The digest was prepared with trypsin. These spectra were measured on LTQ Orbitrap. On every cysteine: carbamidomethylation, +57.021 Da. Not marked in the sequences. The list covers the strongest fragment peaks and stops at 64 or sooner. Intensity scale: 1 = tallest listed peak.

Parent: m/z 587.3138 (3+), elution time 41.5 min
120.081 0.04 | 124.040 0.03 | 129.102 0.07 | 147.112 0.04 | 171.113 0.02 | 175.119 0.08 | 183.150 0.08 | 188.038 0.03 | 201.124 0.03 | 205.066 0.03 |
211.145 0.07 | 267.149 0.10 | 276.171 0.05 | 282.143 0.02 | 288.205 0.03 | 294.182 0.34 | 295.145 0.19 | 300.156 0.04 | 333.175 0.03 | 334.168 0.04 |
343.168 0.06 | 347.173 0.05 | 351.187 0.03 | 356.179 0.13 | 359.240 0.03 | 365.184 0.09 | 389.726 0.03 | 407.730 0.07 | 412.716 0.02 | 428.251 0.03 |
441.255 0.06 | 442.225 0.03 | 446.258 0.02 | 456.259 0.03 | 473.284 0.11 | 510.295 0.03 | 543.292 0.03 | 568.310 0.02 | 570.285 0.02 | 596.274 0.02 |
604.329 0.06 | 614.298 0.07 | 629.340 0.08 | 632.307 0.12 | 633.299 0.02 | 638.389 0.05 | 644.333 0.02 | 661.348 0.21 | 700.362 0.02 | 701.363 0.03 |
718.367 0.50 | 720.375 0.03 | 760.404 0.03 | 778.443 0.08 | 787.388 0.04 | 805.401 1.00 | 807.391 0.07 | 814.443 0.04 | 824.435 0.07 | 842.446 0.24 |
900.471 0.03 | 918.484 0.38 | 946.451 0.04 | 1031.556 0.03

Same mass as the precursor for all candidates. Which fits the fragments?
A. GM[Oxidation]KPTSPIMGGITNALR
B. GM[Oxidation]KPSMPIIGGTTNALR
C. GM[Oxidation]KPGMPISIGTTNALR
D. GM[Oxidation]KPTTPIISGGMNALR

Best fit: D
Matches among the b and y ions: 7 for A, 7 for B, 7 for C and 16 for D.

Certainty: high, 99%
Identified fragments: 175.119 is y_1 | 183.150 is int(PI-CO) | 201.124 is int(IS) | 205.066 is b_2 | 211.145 is int(PI) | 282.143 is int(PTT-H2O) | 288.205 is y_2 | 300.156 is int(PTT) | 356.179 is b_7-H2O++ | 359.240 is y_3 | 365.184 is b_7++ | 412.716 is b_8-H2O++ | 428.251 is int(KPTT) | 456.259 is y_4-NH3 | 473.284 is y_4 | 510.295 is int(PTTPI) | 568.310 is b_6-CH4SO | 570.285 is b_12-NH3++ | 604.329 is y_5 | 614.298 is b_6-H2O | 632.307 is b_6 | 644.333 is b_13++ | 661.348 is y_6 | 718.367 is y_7 | 778.443 is y_15++ | 787.388 is y_8-H2O | 805.401 is y_8 | 824.435 is b_8-H2O | 842.446 is b_8 | 900.471 is y_9-H2O | 918.484 is y_9 | 1031.556 is y_10